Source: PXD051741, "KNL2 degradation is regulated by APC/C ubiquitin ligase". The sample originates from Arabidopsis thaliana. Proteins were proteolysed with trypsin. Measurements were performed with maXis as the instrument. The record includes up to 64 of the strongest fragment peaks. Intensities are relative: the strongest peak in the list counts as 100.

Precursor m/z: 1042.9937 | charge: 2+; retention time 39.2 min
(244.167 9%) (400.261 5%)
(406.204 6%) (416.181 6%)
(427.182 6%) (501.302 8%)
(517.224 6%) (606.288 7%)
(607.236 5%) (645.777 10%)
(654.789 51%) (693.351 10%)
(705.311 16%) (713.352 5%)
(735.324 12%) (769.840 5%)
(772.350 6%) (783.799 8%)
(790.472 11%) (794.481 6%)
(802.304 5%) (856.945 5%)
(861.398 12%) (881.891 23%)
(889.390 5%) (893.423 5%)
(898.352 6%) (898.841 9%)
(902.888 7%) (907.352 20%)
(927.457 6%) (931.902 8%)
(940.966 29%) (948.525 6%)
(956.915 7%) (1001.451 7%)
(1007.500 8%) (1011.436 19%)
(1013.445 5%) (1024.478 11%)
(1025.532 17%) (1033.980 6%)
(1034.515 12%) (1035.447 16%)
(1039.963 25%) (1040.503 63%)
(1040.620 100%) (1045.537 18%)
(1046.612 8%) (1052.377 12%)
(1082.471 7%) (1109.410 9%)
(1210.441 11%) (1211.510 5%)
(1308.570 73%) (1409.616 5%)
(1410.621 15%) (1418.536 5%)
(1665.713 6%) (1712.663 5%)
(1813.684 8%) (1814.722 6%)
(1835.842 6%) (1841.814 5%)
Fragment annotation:
ion	m/z
y2	244.167
y4	400.261
b9-H2O^2	517.224
b6	693.351
prec-H2O^2	1033.980
y10	1034.515
b17	1841.814
Suggested sequence: HIAEEIDENSPTFSDGVPK 0.60